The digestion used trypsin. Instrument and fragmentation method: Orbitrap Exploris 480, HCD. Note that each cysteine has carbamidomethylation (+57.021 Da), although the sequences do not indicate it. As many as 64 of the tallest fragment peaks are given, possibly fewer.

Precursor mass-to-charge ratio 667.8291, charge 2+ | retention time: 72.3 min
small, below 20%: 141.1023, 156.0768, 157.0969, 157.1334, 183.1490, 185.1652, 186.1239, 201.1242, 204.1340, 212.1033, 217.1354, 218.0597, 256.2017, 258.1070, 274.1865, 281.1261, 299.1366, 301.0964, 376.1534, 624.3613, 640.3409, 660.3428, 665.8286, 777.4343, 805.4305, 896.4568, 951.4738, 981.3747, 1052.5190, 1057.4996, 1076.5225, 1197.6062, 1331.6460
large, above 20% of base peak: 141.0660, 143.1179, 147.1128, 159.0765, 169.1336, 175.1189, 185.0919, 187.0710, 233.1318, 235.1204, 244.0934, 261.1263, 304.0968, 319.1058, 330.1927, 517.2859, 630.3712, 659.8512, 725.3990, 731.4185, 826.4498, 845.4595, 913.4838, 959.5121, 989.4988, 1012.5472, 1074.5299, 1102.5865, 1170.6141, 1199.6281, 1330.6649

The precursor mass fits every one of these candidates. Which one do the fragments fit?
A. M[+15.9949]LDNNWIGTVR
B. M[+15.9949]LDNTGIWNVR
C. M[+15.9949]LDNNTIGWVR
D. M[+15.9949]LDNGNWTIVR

Candidate C, M[+15.9949]LDNNTIGWVR.

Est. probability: 0.99
Fragment annotation: y1 = 175.1189 | a2 = 233.1318 | b2 = 261.1263 | y2 = 274.1865 | b3 = 376.1534 | y4 = 517.2859 | y5 = 630.3712 | y6 = 731.4185 | y7 = 845.4595 | y8 = 959.5121 | y9-17 = 1057.4996 | y9 = 1074.5299